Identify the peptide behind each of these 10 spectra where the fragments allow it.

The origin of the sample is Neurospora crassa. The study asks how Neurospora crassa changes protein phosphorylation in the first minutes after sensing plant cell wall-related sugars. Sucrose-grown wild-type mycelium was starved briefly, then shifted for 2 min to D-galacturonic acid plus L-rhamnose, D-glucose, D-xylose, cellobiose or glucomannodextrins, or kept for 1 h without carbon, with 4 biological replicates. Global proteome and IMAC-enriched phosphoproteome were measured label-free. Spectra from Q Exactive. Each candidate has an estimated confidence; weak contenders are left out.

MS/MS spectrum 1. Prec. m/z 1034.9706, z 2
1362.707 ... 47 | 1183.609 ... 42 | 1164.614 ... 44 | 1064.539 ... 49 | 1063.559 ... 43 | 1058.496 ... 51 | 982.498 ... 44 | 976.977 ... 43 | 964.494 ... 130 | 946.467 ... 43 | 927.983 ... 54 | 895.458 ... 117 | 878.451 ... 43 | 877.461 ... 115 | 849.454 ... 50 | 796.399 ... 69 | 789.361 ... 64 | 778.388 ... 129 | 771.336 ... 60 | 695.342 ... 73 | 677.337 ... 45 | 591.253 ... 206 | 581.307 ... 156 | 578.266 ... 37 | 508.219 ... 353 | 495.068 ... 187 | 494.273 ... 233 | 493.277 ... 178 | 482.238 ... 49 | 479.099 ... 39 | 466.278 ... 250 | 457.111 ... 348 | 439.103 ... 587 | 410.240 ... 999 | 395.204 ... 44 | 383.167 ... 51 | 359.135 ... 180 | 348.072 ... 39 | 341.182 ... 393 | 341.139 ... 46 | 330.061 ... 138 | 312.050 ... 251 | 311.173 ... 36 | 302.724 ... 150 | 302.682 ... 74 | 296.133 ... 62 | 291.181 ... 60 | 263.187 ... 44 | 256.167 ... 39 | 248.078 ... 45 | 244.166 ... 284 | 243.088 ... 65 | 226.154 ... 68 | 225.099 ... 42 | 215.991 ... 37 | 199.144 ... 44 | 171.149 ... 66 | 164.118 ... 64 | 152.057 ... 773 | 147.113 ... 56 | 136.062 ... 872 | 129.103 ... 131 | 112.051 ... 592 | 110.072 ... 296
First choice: VVTGHSNTVSVTPTT[Phospho]PS[Phospho]PK (prob. 0.75); else VVTGHSNTVSVT[Phospho]PTTPS[Phospho]PK (prob. 0.25)
The site of the modification is ambiguous.
Fragment matches for the first candidate: 110.072 immonium H, 129.103 y1-H2O, 147.113 y1, 171.149 a2, 199.144 b2, 226.154 y2-H2O, 244.166 y2, 296.133 internal-TGH, 383.167 internal-TGHS, 395.204 internal-VTGH, 410.240 y4-H3PO4, 466.278 a5, 494.273 b5, 508.219 y4, 581.307 b6, 591.253 y5-H3PO4, 677.337 b7-H2O, 695.342 b7, 778.388 b8-H2O, 789.361 y7-H3PO4, 796.399 b8, 877.461 b9-H2O, 878.451 b9-NH3, 895.458 b9, 964.494 b10-H2O, 982.498 b10, 1063.559 b11-H2O, 1064.539 b11-NH3, 1164.614 b12-H2O, 1362.707 b14-H2O

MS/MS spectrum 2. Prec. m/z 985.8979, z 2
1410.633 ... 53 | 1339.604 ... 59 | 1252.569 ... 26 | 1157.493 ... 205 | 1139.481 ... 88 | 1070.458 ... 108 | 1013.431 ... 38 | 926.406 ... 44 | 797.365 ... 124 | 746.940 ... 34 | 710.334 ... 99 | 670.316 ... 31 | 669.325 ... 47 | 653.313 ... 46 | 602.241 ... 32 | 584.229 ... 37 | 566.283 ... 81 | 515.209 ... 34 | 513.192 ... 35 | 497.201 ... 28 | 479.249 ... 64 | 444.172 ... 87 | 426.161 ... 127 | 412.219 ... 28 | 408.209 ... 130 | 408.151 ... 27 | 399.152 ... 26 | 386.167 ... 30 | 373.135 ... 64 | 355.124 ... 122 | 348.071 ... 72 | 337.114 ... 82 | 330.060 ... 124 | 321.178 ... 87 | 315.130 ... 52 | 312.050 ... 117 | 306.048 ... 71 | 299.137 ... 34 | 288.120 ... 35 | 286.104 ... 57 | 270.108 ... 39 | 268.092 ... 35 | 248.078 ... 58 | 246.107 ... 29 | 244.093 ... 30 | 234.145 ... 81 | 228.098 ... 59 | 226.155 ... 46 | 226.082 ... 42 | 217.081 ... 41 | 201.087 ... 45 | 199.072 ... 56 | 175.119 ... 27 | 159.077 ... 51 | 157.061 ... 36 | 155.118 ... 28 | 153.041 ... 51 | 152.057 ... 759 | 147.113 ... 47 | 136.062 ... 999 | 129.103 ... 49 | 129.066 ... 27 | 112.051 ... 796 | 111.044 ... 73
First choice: unassigned

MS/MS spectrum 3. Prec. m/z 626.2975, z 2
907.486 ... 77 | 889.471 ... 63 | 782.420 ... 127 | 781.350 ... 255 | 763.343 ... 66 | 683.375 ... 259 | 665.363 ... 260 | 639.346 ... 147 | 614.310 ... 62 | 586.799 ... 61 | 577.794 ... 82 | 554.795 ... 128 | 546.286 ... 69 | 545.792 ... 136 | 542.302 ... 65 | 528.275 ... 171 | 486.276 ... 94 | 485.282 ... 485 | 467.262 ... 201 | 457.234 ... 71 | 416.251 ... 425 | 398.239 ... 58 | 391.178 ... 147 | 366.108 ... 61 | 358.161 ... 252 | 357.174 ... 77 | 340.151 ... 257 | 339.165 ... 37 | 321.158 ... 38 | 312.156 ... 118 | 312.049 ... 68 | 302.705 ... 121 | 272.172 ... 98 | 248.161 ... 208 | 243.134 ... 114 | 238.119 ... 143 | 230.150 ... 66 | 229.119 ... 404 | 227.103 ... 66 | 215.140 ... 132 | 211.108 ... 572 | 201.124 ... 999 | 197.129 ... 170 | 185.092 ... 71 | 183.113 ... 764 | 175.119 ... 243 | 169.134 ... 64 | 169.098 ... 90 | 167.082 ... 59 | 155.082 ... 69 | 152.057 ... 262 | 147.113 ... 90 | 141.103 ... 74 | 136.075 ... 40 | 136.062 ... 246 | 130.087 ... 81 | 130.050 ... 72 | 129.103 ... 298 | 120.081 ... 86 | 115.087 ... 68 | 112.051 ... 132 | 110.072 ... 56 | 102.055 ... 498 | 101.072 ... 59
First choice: EVELPTS[Phospho]PATK (prob. 0.95)
Modified residues: phosphorylation on S7
Precursor mass error: +0.7 ppm
Share of listed intensity explained: 49%
Residues the ladder does not order: E1-V2, P5-S7, P8-A9
Fragment matches: 102.055 a1, 129.103 y1-H2O, 130.087 y1-NH3, 141.103 internal-PA-CO, 147.113 y1, 169.098 internal-PA, 201.124 a2, 211.108 b2-H2O, 215.140 internal-EL-CO, 229.119 b2, 230.150 y2-H2O, 243.134 internal-EL, 248.161 y2, 340.151 b3-H2O, 358.161 b3, 366.108 internal-PTS[Phospho], 391.178 y7^2, 398.239 y4-H2O, 416.251 y4, 683.375 y7-H3PO4, 763.343 y7-H2O, 781.350 y7

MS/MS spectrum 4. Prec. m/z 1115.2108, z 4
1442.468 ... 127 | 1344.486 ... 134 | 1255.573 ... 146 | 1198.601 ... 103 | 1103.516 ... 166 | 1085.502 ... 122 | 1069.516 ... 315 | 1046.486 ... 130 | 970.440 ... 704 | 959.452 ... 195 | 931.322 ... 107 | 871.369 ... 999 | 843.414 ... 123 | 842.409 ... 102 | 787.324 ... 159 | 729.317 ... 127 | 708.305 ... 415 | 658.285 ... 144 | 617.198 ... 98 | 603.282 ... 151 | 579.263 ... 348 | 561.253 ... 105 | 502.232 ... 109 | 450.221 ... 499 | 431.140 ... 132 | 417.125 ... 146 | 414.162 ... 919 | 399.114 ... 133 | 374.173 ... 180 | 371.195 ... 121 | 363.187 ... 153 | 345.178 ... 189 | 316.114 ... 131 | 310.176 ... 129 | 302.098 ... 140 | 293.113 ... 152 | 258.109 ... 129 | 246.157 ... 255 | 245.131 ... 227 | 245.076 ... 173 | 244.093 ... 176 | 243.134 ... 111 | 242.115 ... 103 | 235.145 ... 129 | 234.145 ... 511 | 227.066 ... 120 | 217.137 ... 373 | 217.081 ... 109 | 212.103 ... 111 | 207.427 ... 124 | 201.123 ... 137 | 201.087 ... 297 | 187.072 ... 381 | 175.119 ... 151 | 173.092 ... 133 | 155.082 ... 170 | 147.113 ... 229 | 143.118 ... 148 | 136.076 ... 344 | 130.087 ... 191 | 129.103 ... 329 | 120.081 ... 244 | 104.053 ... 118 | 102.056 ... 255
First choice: none found

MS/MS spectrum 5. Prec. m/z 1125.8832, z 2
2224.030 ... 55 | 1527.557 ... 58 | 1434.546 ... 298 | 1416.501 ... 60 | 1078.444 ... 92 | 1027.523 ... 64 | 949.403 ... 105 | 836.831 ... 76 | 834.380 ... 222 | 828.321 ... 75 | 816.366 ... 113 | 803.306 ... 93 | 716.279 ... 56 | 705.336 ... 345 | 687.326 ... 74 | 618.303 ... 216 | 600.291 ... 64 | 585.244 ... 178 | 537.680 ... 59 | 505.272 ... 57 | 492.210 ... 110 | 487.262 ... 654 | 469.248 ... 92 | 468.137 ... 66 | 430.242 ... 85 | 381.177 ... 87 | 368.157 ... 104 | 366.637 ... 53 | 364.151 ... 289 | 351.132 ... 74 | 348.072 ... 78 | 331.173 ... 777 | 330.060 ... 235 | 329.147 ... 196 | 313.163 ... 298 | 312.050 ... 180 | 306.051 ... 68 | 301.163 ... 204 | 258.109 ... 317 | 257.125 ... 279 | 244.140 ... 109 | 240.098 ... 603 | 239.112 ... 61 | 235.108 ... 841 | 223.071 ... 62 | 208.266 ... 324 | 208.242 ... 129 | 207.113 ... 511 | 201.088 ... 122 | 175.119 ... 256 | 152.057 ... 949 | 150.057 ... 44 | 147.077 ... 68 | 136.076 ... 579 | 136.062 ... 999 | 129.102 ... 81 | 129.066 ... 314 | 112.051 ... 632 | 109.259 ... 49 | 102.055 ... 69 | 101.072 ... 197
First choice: no reliable match

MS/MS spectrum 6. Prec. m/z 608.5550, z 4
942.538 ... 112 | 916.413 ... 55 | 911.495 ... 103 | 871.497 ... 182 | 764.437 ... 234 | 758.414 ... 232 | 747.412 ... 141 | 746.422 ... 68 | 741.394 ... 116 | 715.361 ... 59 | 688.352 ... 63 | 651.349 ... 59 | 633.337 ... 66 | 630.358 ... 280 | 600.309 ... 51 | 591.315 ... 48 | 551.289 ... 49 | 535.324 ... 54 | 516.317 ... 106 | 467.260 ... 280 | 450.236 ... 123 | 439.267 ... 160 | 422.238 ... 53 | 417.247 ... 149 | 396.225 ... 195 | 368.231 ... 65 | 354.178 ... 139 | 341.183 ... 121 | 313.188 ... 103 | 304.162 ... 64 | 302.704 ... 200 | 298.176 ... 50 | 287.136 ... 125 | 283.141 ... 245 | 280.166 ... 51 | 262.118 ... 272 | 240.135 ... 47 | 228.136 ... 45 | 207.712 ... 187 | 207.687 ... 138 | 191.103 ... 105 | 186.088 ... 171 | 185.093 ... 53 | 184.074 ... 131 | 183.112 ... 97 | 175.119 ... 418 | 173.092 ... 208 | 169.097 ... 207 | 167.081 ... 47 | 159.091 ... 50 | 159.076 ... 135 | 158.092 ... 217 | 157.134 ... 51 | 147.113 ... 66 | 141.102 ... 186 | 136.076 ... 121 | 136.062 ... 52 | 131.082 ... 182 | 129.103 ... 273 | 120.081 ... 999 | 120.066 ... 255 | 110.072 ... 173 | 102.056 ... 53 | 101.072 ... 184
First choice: not identified

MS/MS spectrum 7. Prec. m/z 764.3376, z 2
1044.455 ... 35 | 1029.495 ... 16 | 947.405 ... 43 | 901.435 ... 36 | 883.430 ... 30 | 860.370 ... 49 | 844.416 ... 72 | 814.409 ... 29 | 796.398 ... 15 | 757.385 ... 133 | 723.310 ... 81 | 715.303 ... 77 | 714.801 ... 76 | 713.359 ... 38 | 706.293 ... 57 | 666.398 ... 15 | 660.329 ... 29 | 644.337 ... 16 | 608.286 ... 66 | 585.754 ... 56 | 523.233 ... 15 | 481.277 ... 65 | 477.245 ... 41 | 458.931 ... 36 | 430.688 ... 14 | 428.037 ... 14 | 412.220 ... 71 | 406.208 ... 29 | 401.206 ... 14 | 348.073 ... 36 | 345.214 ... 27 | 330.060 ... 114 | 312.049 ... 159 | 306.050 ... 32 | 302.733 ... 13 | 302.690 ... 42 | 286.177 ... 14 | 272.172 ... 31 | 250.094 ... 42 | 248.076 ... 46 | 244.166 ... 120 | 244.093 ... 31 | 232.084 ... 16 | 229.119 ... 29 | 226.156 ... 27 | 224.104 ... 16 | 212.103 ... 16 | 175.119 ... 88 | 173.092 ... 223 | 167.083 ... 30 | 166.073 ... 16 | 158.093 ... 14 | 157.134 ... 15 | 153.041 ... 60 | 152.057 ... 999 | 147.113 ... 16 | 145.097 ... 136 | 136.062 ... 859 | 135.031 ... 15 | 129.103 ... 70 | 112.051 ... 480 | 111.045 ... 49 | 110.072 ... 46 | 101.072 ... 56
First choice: not identified

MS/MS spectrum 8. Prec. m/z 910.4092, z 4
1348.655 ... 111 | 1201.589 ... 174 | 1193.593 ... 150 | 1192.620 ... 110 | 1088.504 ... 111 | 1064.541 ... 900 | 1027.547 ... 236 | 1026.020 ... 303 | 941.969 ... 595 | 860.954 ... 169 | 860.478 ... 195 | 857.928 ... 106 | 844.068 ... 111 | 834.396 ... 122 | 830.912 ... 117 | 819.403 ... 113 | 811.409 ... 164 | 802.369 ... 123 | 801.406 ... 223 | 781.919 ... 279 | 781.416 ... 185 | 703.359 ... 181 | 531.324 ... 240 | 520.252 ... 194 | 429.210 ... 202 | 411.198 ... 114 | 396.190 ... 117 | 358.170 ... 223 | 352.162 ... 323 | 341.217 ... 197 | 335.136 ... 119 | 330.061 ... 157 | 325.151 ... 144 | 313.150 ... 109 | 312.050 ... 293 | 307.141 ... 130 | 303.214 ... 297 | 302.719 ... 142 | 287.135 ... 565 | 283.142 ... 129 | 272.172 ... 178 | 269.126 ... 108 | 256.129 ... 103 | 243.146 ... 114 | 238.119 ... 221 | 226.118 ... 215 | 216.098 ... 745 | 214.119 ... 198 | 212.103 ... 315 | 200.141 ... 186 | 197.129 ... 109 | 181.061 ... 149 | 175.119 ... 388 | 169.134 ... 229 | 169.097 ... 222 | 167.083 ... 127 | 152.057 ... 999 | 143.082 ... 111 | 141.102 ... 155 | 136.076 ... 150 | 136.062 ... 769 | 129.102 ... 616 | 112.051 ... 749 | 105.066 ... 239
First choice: unassigned

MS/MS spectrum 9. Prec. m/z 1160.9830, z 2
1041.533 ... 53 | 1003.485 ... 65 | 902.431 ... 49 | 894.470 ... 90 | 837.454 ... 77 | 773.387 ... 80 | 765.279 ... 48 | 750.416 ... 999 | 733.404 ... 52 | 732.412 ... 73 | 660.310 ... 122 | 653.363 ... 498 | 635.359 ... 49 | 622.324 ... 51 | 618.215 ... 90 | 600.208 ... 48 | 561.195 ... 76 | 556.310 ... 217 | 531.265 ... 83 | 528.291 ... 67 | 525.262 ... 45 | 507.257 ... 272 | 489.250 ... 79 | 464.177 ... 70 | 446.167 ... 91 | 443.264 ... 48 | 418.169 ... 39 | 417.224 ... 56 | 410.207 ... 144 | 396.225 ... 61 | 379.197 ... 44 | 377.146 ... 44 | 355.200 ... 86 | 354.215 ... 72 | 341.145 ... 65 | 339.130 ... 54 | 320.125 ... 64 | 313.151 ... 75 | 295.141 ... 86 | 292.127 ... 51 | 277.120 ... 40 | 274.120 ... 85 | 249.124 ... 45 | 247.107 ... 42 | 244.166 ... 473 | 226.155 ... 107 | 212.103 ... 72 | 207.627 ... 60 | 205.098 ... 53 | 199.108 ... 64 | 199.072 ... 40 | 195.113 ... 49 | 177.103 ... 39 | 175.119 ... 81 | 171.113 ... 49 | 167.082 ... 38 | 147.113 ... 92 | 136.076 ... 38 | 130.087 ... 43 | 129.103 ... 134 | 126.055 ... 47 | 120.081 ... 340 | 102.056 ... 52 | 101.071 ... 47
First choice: not identified

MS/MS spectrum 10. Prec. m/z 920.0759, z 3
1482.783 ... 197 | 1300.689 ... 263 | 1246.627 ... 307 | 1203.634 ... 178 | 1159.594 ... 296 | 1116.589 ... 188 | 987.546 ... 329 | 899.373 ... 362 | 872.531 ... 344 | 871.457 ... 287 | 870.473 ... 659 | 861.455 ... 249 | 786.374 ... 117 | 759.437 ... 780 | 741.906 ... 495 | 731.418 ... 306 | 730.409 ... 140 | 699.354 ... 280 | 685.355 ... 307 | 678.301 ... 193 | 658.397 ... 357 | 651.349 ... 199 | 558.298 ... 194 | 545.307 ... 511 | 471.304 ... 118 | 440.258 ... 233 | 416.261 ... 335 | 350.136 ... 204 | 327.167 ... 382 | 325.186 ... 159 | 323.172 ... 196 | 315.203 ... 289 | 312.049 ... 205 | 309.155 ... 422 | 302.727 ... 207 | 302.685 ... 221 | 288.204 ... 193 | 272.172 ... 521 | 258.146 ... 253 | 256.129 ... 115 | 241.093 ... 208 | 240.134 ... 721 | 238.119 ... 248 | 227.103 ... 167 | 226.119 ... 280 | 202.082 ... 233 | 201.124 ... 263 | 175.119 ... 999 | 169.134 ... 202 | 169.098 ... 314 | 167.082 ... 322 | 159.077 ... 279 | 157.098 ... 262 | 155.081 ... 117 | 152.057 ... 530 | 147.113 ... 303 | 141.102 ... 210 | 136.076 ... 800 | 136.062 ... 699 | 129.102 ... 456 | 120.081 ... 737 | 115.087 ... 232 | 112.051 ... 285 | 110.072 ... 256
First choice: unidentified